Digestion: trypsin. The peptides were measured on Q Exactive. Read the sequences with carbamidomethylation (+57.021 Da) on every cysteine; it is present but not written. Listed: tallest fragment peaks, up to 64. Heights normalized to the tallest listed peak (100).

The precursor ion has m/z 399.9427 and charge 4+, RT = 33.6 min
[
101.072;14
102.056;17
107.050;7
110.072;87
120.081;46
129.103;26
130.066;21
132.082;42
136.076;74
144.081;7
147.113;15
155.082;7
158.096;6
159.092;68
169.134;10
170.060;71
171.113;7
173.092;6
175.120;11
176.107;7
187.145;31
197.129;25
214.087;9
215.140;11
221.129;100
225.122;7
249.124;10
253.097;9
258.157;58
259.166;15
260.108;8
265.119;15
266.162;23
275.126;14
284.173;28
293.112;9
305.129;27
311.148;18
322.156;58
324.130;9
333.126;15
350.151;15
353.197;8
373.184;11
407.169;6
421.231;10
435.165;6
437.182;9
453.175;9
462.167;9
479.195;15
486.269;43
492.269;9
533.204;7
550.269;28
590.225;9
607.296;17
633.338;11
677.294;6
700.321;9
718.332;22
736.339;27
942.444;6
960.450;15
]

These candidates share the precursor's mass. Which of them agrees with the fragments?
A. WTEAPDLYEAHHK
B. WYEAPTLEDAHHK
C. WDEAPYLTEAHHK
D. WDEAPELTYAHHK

Candidate B: WYEAPTLEDAHHK. Count the b and y ions that match: 4 for A, 8 for B, 4 for C and 4 for D.

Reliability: 0.99
Peaks accounted for: [(102.056, "imm(E)"), (110.072, "imm(H)"), (129.103, "y1-H2O"), (136.076, "imm(Y)"), (147.113, "y1"), (159.092, "imm(W)"), (266.162, "y2-H2O"), (284.173, "y2"), (322.156, "a2"), (324.130, "DAH internal"), (350.151, "b2"), (421.231, "y3"), (453.175, "EDAH internal"), (479.195, "b3"), (492.269, "y4"), (607.296, "y5"), (718.332, "y6-H2O"), (736.339, "y6")]